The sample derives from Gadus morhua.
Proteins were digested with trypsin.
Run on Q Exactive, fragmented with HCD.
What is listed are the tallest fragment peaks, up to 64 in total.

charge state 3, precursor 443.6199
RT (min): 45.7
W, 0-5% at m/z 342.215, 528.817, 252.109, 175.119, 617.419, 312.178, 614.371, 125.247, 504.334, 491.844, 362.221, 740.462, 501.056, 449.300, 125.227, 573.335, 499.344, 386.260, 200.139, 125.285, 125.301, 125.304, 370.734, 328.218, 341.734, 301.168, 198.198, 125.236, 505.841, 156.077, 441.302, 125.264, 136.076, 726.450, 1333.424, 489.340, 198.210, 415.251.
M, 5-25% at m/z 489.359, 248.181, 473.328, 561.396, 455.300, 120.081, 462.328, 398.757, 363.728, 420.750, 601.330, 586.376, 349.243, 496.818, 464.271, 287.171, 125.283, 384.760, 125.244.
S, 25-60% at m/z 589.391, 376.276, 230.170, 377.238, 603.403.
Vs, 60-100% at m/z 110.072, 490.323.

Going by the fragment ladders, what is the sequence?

The precursor m/z of 443.6199 at charge 3+ translates to a neutral mass of 1327.838 Da.

The y series is read from the C-terminus and starts from water plus a proton (19.018):
y1 376.276: +357.258 = K(+229.16)
y2 489.359: +113.083 = L/I
y3 603.403: +114.044 = N
y4 740.462: +137.059 = H
Gap between the last y ion and the whole peptide (MH+): 588.38 = a stretch that the mass alone does not identify

b series, read from the N-terminus, starting from a proton (1.007):
b1 377.238: +376.231 = F with the terminal +229.16
b2 490.323: +113.085 = L/I
b3 589.391: +99.068 = V
b4 726.450: +137.059 = H
Taking water and the last b ion from MH+ leaves 584.38 = a stretch that the mass alone does not identify

Match = [TMT6plex]-FLVHNIK[TMT6plex], mass (calc.) = 1327.838 Da. The ladders do not distinguish L from I.

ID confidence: very strong
Matched peaks: 110.072 immonium H; 120.081 immonium F; 230.170 tag ion; 252.109 HN internal; 349.243 a1+; 362.221 y4-NH3++; 363.728 b4++; 370.734 y4++; 376.276 y1+; 377.238 b1+; 420.750 b5++; 462.328 a2+; 489.359 y2+; 490.323 b2+; 561.396 a3+; 586.376 y3-NH3+; 589.391 b3+; 603.403 y3+; 726.450 b4+; 740.462 y4+